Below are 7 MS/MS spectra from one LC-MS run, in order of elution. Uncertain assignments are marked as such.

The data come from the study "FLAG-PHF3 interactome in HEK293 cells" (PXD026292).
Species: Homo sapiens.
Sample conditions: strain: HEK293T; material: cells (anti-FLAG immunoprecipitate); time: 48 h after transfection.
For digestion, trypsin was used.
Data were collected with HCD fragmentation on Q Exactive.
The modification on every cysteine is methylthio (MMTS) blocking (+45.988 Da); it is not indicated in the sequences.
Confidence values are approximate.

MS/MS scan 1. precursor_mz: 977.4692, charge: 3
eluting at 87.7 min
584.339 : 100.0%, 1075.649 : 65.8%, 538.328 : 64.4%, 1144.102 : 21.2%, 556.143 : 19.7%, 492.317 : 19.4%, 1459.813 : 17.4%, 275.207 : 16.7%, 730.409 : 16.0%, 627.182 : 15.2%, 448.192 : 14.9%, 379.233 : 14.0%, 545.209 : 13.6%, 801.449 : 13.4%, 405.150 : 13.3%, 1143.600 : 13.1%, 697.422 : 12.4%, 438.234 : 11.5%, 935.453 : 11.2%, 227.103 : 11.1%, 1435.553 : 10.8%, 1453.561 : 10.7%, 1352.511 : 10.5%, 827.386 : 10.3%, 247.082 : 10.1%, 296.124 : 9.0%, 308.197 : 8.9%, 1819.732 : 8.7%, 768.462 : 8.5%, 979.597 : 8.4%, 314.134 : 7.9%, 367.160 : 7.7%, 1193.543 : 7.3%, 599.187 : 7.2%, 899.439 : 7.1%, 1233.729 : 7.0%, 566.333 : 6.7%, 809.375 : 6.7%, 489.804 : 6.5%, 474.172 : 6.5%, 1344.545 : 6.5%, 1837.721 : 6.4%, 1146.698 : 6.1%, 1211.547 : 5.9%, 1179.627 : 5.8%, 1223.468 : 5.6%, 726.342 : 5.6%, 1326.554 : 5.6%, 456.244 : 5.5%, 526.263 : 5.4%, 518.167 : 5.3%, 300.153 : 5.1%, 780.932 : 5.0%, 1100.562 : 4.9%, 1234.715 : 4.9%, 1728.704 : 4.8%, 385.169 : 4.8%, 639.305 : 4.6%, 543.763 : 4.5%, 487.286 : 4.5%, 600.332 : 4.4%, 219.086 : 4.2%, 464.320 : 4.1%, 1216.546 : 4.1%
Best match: Q(deam)HSACASTSHIAETPESAPPIALPPDKK
Conf.: 0.60
Alternative assignments: QHSACASTSHIAETPESAPPIALPPDKK via the M+1 peak [0.25]
Deamidation and a 13C precursor both add about 1 Da.
What each peak is (top candidate): 584.34 y5, 1075.65 y10, 538.33 y10^2+, 1144.10 y22^2+ iso1, 492.32 int. PPIAL, 1459.81 y14, 275.21 y2, 730.41 y14^2+, 379.23 int. APPI, 1143.60 y22^2+, 697.42 y6, 438.23 int. PPDK, 227.10 int. PE, 296.12 int. PES-H2O, 308.20 int. PPI, 768.46 y7, 314.13 int. PES, 1233.73 y12, 566.33 y5-H2O, 489.80 y9^2+, 780.93 y15^2+, 385.17 int. PESA, 487.29 y4

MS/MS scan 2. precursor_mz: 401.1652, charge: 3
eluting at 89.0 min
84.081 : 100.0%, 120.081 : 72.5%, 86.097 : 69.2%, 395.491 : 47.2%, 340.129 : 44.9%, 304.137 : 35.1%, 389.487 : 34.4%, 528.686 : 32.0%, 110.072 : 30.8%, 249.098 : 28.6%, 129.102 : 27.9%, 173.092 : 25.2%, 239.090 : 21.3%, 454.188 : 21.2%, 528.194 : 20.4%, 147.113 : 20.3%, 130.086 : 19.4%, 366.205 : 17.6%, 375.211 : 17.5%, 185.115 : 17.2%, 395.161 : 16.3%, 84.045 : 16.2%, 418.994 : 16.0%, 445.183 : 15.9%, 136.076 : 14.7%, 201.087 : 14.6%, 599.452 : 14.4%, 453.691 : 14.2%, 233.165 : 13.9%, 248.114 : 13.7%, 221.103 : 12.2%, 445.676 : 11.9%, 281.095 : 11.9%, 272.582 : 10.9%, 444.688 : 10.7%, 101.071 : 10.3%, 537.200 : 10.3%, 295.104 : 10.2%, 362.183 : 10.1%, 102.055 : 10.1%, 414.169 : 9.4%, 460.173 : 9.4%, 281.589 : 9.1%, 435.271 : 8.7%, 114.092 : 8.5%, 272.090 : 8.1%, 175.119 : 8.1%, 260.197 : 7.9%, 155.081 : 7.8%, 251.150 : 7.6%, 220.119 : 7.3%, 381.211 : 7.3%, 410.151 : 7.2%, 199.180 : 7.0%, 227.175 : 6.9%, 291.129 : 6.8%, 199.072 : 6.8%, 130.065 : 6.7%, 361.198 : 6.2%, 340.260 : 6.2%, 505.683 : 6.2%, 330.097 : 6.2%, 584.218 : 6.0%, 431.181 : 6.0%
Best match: QHLFDLNCK with a calcium ion in place of two protons (+37.947 Da); the site is not settled
Conf.: 0.90
What each peak is: 84.08 imm. K-NH3, 120.08 imm. F, 86.10 imm. L/I, 395.49 parent-NH3^3+, 340.13 b5^2+, 110.07 imm. H, 249.10 b2-NH3, 129.10 y1-H2O, 528.19 b8^2+, 147.11 y1, 130.09 y1-NH3, 395.16 parent-H2O^3+, 84.05 imm. Q-NH3, 445.18 b7-NH3^2+, 453.69 b7^2+, 248.11 b2-H2O, 444.69 b7-H2O^2+, 101.07 a1, 362.18 b3-NH3, 460.17 y7-NH3^2+, 251.15 int. HL, 410.15 y3, 361.20 b3-H2O, 330.10 y5-NH3^2+

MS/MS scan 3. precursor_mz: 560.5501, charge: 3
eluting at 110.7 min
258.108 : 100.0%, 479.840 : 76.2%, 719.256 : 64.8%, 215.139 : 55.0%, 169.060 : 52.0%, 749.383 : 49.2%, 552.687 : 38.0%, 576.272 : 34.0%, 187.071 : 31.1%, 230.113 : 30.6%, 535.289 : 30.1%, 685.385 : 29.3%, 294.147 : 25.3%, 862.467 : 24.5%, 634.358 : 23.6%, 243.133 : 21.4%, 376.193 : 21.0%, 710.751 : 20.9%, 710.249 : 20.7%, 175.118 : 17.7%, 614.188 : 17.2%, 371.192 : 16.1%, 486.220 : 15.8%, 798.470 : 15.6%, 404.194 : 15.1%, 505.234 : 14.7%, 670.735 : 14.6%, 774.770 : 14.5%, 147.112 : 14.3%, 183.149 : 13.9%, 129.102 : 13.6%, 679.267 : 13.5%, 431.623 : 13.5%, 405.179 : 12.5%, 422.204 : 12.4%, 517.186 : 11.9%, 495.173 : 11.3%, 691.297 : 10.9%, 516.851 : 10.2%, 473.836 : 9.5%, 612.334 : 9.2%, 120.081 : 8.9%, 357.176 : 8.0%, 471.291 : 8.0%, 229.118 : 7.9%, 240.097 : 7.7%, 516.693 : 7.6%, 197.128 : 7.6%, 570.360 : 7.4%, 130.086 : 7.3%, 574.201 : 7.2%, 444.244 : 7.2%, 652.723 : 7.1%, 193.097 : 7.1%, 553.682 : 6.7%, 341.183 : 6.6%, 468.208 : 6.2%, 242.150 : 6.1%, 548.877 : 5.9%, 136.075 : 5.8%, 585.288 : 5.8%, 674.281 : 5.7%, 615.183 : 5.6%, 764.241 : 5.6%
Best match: IEPLGYCEDAESNR plus a calcium ion in place of two protons (+37.947 Da), site not determined
Conf.: 0.90
What each peak is: 479.84 y12^3+, 719.26 y12^2+, 215.14 a2, 576.27 y5, 243.13 b2, 376.19 y3, 710.75 y12-H2O^2+ iso1, 710.25 y12-H2O^2+, 175.12 y1, 614.19 y10^2+, 505.23 y4, 670.74 y11^2+, 774.77 y13-H2O^2+, 691.30 y6, 136.08 imm. Y

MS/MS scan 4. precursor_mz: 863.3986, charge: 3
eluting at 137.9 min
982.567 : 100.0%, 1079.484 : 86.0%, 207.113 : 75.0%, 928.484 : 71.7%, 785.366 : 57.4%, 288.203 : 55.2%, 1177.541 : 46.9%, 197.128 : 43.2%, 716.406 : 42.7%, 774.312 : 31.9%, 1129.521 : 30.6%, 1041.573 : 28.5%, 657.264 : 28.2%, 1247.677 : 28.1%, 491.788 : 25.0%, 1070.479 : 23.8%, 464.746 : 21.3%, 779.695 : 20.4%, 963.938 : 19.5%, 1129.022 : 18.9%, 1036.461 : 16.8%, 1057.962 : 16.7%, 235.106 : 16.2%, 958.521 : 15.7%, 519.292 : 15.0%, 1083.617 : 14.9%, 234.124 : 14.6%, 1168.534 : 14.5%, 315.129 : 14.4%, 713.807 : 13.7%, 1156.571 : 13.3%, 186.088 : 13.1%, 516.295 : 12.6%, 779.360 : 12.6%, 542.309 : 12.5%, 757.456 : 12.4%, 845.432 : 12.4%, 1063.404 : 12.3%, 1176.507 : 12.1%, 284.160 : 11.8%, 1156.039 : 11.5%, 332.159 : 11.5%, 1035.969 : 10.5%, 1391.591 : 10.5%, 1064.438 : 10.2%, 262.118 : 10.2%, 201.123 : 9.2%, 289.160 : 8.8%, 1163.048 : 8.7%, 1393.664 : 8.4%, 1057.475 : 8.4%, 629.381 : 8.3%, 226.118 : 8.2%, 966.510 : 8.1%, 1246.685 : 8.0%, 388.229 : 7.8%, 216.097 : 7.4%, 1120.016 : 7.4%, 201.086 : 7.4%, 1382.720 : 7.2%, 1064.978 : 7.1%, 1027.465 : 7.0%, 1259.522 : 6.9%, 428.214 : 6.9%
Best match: AYPVSGSPEYLTEDLPDSIQVGGR with a calcium ion in place of two protons (+37.947 Da) (unlocalised)
Conf.: 0.90
What each peak is: 1079.48 y20^2+, 207.11 a2, 928.48 y9, 785.37 y22^3+, 1177.54 y22^2+, 197.13 int. PV, 716.41 y7, 1129.52 y21^2+ iso1, 1041.57 y10, 1070.48 y20-H2O^2+, 464.75 y9^2+, 963.94 y17^2+, 1129.02 y21^2+, 1036.46 y19^2+ iso1, 235.11 b2, 1168.53 y22-H2O^2+, 516.30 y5, 284.16 int. PVS, 332.16 b3, 1035.97 y19^2+, 201.12 int. SI, 289.16 y3, 629.38 y6, 388.23 y4, 1120.02 y21-H2O^2+, 1027.47 y19-NH3^2+, 428.21 int. PVSGS

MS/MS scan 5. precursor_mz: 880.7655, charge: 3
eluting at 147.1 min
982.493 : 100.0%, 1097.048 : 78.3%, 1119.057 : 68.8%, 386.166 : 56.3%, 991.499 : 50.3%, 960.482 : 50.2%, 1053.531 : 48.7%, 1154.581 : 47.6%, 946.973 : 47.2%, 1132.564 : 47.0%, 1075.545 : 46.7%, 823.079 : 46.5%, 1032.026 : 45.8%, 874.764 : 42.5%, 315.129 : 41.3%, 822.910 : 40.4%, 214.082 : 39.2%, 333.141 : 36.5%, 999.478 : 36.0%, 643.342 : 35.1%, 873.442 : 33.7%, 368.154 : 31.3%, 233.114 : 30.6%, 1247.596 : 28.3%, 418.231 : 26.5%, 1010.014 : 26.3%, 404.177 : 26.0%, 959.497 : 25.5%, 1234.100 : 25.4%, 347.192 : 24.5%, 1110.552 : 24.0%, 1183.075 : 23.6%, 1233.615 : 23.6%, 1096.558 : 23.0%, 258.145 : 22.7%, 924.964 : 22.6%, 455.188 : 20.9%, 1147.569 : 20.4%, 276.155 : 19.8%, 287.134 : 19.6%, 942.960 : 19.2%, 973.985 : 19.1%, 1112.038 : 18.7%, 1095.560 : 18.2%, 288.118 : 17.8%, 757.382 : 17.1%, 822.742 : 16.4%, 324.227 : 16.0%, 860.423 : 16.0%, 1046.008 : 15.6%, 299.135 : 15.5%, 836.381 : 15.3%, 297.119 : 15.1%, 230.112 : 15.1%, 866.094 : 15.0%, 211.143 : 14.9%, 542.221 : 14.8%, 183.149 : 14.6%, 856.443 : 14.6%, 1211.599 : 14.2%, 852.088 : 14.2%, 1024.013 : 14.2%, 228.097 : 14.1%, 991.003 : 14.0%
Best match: SSGTASSVAFTPLQGLEIVNPQAAEK and a calcium ion in place of two protons (+37.947 Da), position not fixed by the fragments
Conf.: 0.90
What each peak is: 982.49 y18^2+, 1119.06 y21^2+, 386.17 b5-H2O, 1154.58 y22^2+, 946.97 y17^2+, 1075.55 y20^2+, 823.08 y24^3+ iso1, 1032.03 y19^2+, 874.76 parent-H2O^3+, 315.13 b4-H2O, 822.91 y15^2+, 214.08 b3-H2O, 333.14 b4, 643.34 y6, 873.44 y16^2+, 418.23 y4, 404.18 b5, 347.19 y3, 1110.55 y21-NH3^2+, 1233.62 y24^2+, 258.15 y2-H2O, 276.16 y2, 973.99 y18-NH3^2+, 757.38 y7, 822.74 y24^3+, 230.11 int. GTA, 211.14 int. PL, 183.15 int. PL-CO, 856.44 y8

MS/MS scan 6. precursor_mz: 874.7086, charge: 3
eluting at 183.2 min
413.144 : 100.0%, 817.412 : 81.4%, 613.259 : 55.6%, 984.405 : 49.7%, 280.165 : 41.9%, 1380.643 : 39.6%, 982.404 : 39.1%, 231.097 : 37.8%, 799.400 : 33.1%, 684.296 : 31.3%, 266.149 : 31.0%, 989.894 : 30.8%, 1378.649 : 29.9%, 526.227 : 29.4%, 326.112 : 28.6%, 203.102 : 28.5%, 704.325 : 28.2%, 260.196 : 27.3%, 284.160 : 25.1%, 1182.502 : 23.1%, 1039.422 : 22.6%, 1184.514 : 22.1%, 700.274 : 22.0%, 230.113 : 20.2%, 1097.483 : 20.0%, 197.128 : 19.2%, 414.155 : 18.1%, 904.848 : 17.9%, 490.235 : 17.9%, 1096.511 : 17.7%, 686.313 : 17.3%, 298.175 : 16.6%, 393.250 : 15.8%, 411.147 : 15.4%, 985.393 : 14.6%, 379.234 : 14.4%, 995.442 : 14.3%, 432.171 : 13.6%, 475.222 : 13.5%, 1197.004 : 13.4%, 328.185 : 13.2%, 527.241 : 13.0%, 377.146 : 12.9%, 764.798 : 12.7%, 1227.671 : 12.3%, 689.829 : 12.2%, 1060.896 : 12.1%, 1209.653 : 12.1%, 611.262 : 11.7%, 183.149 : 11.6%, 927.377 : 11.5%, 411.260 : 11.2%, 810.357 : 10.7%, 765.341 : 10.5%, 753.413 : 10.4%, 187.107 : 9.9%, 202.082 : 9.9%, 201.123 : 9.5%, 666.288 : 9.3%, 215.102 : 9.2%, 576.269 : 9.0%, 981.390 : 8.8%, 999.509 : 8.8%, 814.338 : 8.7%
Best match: TENSLVGLPSCVDEVTECNLELK with a calcium ion in place of two protons (+37.947 Da); the site is not settled
Conf.: 0.40
What each peak is: 231.10 b2, 989.89 y17^2+, 203.10 a2, 260.20 y2, 1039.42 y18^2+, 414.16 b4-H2O, 904.85 y15^2+, 995.44 y8, 432.17 b4, 527.24 b5-H2O, 981.39 y17-NH3^2+

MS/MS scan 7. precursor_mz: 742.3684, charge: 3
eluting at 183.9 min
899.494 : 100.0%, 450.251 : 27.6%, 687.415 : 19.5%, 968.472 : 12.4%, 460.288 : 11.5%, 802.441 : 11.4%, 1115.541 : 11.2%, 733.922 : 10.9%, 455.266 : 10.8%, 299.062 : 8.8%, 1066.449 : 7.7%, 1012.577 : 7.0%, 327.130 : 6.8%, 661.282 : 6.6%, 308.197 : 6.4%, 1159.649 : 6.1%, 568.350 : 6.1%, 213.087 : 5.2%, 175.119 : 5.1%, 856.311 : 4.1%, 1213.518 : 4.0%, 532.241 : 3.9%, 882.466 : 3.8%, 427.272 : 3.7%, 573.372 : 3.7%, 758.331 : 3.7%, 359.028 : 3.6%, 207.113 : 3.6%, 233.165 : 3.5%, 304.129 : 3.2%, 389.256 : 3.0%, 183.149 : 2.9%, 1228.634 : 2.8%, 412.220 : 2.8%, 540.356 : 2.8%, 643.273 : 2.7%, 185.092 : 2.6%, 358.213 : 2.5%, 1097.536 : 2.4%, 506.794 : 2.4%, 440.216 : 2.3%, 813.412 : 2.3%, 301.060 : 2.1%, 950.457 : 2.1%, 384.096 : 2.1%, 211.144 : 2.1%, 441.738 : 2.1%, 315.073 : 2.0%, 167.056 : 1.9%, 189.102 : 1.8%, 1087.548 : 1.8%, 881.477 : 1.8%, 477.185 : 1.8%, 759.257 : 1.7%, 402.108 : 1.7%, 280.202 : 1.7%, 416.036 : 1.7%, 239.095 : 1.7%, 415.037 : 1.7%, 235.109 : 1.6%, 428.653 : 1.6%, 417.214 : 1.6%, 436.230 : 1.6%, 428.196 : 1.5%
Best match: S(ph)FSLDEPPLFIPDNIATIR
Conf.: 0.60
Alternative assignments: SFS(ph)LDEPPLFIPDNIATIR [0.35]
The doubt is over which residue is modified.
What each peak is (top candidate): 899.49 y8, 450.25 y8^2+, 687.42 y6, 968.47 b9-H3PO4, 460.29 y4, 802.44 y7, 1115.54 b10-H3PO4, 733.92 y13^2+, 455.27 int. PPLF, 1066.45 b9, 1012.58 y9, 327.13 int. PDN, 661.28 b6-H3PO4, 308.20 int. PPL, 1159.65 y10, 568.35 int. PPLFI, 213.09 int. PD, 175.12 y1, 856.31 b7, 1213.52 b10, 532.24 b5-H3PO4, 882.47 y8-NH3, 573.37 y5, 758.33 b7-H3PO4, 207.11 int. FS-CO, 304.13 b3-H3PO4, 183.15 int. PL-CO, 1228.63 b11-H3PO4, 185.09 int. PD-CO, 358.21 int. PLF, 506.79 y9^2+, 440.22 int. IPDN, 384.10 b3-H2O, 211.14 int. PL, 441.74 y8-NH3^2+, 315.07 b2, 881.48 y8-H2O, 759.26 b6, 402.11 b3, 235.11 int. FS, 417.21 b4-H3PO4